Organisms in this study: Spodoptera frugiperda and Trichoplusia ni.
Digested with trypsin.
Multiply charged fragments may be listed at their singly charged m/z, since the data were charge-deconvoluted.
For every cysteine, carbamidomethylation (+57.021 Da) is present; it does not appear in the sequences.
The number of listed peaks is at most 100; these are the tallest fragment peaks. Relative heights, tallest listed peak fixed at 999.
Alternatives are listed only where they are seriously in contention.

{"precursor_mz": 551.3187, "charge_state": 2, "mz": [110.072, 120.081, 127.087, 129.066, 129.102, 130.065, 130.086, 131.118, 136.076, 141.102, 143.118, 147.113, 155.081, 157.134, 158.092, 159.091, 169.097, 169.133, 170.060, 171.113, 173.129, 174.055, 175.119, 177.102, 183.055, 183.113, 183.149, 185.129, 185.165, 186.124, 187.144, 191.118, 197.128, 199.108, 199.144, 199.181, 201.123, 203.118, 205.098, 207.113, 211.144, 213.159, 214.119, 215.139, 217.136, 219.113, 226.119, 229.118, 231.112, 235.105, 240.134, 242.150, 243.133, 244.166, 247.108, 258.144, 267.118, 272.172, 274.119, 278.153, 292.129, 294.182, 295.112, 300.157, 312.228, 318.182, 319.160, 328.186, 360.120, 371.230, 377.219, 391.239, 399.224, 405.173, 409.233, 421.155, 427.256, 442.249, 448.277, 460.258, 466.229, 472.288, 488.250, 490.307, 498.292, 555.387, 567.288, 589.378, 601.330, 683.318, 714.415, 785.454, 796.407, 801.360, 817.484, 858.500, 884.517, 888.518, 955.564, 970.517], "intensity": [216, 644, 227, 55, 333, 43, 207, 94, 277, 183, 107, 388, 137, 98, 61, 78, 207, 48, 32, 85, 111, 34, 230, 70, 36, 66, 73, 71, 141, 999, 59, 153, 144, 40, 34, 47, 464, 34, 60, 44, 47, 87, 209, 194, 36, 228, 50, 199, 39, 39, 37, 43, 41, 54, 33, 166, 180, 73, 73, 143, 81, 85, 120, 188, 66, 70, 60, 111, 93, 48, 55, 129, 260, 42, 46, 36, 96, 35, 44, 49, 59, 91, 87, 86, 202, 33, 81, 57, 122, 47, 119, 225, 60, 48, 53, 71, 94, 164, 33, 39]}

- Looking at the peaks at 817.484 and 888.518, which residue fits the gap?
  The difference is 71.034, which corresponds to alanine (A), residue mass 71.037.

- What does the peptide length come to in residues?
  10 amino acid residues.

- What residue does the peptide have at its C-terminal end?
  K (lysine).

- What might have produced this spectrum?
  NVADIVVIMK [0.99]

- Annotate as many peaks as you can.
  186.124 a2, 147.113 y1, 129.102 y1-H2O, 399.224 internal VADI, 214.119 b2, 130.086 y1-NH3, 300.157 internal ADI, 888.518 y8, 278.153 y2, 391.239 y3, 328.186 internal DIV, 427.256 internal DIVV, 490.307 y4, 312.228 internal IVV, 589.378 y5, 817.484 y7

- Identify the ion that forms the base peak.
  The peak at m/z 186.124 is the ion a2, which here means the first 2 residues (NV), charge 1+, minus CO.